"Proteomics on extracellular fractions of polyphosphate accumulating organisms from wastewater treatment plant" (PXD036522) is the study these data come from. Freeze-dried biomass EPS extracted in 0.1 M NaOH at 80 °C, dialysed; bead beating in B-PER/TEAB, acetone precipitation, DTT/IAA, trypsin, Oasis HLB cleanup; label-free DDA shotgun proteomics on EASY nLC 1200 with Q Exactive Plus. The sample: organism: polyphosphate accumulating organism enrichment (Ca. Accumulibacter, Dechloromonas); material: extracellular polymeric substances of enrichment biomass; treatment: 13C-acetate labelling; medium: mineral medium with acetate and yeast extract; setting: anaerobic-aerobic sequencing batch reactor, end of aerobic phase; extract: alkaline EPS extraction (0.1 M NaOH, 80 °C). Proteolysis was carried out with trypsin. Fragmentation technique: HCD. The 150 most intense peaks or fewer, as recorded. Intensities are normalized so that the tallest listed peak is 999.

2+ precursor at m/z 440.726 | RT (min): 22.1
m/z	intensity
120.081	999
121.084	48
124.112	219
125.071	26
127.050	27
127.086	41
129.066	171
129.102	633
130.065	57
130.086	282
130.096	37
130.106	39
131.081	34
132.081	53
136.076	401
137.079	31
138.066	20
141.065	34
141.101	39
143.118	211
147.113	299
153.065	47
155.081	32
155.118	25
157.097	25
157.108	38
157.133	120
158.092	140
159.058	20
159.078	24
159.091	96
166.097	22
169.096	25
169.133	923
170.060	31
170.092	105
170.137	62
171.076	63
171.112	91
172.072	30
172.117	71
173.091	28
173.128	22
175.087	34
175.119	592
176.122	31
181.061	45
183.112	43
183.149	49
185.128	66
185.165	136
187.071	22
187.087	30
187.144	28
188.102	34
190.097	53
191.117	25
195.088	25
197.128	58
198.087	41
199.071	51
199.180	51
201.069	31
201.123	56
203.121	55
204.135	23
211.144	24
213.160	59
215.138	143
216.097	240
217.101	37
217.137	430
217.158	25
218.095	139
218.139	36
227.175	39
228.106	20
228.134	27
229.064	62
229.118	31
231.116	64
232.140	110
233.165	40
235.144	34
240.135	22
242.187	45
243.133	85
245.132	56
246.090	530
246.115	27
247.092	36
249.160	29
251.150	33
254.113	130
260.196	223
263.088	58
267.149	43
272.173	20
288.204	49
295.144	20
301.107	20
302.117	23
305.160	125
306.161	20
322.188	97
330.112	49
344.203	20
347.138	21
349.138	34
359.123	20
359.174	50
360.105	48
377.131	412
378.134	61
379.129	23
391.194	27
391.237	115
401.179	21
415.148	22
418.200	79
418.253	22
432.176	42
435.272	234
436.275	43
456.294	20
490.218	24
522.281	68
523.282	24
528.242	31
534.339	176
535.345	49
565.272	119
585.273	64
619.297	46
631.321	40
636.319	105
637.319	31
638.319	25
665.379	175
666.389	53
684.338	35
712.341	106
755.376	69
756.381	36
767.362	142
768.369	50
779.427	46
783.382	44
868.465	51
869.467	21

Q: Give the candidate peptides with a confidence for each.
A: IMNMMLK (99%)

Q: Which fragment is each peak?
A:
129.102	y1-H2O
217.137	a2
147.113	y1
130.086	y1-NH3
260.196	y2
767.362	y6
391.237	y3
636.319	y5
522.281	y4
245.132	b2
768.369	y6 13C
359.174	b3
619.297	y5-NH3
242.187	y2-H2O
218.139	a2 13C
637.319	y5 13C
638.319	y5 13C2
490.218	b4
523.282	y4 13C

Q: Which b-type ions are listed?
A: b2, b3 and b4.

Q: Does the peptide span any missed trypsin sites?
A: Zero missed sites.